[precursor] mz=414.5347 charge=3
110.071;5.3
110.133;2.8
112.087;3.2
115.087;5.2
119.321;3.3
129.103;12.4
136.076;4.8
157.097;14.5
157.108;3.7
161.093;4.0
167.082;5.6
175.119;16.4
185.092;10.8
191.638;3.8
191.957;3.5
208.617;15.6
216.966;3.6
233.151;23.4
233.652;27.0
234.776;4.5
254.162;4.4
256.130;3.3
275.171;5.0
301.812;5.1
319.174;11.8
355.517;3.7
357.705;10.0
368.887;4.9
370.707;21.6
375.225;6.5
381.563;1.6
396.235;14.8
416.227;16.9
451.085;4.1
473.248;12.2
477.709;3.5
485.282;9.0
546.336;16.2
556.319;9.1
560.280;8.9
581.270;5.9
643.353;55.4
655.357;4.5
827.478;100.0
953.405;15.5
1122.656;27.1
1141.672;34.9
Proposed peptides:
1. SSRSYTSGPGSR: 99%
Modifications: none | Elemental formula: C49H80N18O20 | Precursor mass error: +2.1 ppm | Share of listed intensity explained: 17% | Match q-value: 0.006 | Protein: Keratin, type II cytoskeletal 8 (KRT8, P05787) | Species: Homo sapiens | Order taken from the database: S1-Y5, G10-S11
Peaks accounted for: [(175.119, "y1 +R"), (319.174, "y3 +GS"), (416.227, "y4 +P"), (208.617, "y4++"), (473.248, "y5 +G"), (560.280, "y6 +S"), (581.270, "b5"), (157.108, "y1-H2O"), (112.087, "imm(R-NH3)"), (136.076, "imm(Y)")]

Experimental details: Sample species: Homo sapiens. The workflow contained no protease digestion step. Instrument used: Orbitrap Ascend.